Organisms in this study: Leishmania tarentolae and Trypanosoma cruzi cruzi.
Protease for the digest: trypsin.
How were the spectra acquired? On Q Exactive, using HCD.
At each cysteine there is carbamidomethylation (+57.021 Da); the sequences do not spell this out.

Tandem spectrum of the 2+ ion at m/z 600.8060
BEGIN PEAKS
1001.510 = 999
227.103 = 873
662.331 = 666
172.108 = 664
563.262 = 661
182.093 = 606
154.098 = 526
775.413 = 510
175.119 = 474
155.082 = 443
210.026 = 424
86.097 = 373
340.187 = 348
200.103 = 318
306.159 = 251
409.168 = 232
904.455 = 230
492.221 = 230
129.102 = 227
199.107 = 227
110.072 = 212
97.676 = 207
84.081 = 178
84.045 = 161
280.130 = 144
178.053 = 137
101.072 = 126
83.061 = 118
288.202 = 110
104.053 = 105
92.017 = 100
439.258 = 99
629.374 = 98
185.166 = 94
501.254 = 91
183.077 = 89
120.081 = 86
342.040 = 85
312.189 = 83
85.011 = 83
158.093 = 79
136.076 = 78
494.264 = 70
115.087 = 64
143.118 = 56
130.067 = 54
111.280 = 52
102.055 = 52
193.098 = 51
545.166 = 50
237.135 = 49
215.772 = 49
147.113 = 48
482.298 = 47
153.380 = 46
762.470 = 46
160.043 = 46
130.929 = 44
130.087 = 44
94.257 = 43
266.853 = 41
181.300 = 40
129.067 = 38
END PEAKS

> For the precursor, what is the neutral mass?
Take the m/z, subtract 1.00728, multiply what remains by 2, and you get 1199.597 Da.

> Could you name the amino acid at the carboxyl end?
Arginine, i.e. R.

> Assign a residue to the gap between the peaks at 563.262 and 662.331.
Measured gap 99.069 versus residue mass 99.068: a match to valine (V).

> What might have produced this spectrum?
1. QAPEIVAGEMR, 99%

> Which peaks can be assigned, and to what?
{"y1": 175.12, "y2": 306.16, "y4": 492.22, "y5": 563.26, "y6": 662.33, "y7": 775.41, "y8": 904.46, "y9": 1001.51, "y9++": 501.25, "b2": 200.10, "y1-NH3": 158.09, "b2-H2O": 182.09, "b2-NH3": 183.08, "b3-NH3": 280.13, "b4-NH3": 409.17, "a1": 101.07, "a2": 172.11, "int(AG)": 129.07, "int(PE-CO)": 199.11, "int(PE)": 227.10, "int(PEI)": 340.19, "int(PEIV)": 439.26, "imm(E-H2O)": 84.05, "imm(L/I)": 86.10, "imm(E)": 102.06, "imm(M)": 104.05}

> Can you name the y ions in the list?
y1, y2, y4, y5, y6, y7, y8 and y9.

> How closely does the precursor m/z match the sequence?
The mass error is +0.5 ppm, as the calculated m/z is 600.8057.

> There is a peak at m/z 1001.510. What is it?
m/z 1001.510 is labelled y9, which refers to the last 9 residues (PEIVAGEMR), charge 1+.

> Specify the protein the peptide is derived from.
Uncharacterized protein (LtaPh_3417000, A0A640KT97, Leishmania tarentolae), residues 274 to 284.